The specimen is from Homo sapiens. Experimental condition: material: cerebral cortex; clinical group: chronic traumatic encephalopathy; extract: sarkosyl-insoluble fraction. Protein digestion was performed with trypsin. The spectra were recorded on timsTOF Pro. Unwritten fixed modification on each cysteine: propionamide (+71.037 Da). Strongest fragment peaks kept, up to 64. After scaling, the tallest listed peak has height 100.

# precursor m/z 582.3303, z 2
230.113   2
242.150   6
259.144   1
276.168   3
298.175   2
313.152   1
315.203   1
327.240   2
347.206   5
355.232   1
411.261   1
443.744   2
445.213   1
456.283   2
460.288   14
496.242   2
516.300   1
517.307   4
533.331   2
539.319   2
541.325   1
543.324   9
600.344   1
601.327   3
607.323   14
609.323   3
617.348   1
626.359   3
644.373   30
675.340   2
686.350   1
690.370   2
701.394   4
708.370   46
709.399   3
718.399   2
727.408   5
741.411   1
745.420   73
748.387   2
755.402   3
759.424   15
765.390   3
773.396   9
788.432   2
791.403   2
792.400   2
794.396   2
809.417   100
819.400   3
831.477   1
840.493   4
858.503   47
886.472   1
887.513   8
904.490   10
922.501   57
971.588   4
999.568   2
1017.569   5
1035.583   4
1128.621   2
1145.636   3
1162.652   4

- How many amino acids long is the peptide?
  Peptide length = 11 residues.

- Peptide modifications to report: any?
  Yes - oxidation on M7.

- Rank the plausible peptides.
  GAILTTM[+15.9949]LATR (almost certain, 99%)

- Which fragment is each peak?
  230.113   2 ?
242.150   6 b3
259.144   1 ?
276.168   3 y2
298.175   2 ?
313.152   1 ?
315.203   1 ?
327.240   2 a4
347.206   5 y3
355.232   1 b4
411.261   1 ?
443.744   2 ?
445.213   1 ?
456.283   2 b5
460.288   14 y4
496.242   2 ?
516.300   1 ?
517.307   4 ?
533.331   2 ?
539.319   2 b6-H2O
541.325   1 ?
543.324   9 y5-CH4SO
600.344   1 ?
601.327   3 ?
607.323   14 y5
609.323   3 ?
617.348   1 ?
626.359   3 ?
644.373   30 y6-CH4SO
675.340   2 ?
686.350   1 b7-H2O
690.370   2 ?
701.394   4 ?
708.370   46 y6
709.399   3 ?
718.399   2 ?
727.408   5 ?
741.411   1 ?
745.420   73 y7-CH4SO
748.387   2 ?
755.402   3 ?
759.424   15 ?
765.390   3 ?
773.396   9 ?
788.432   2 ?
791.403   2 y7-H2O
792.400   2 ?
794.396   2 ?
809.417   100 y7
819.400   3 ?
831.477   1 ?
840.493   4 ?
858.503   47 y8-CH4SO
886.472   1 ?
887.513   8 ?
904.490   10 y8-H2O
922.501   57 y8
971.588   4 y9-CH4SO
999.568   2 ?
1017.569   5 y9-H2O
1035.583   4 y9
1128.621   2 ?
1145.636   3 ?
1162.652   4 ?

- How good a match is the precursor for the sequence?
  Theoretical m/z = 582.3263, thus error = +6.9 ppm.

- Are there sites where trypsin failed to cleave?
  None were missed.

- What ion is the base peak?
  Ion y7 is the peak at m/z 809.417: the last 7 residues (TTMLATR), charge 1+.

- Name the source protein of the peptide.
  Calcium/calmodulin-dependent protein kinase type II subunit beta (CAMK2B, Q13554), residues 302 to 312 (shared; other genes: 2).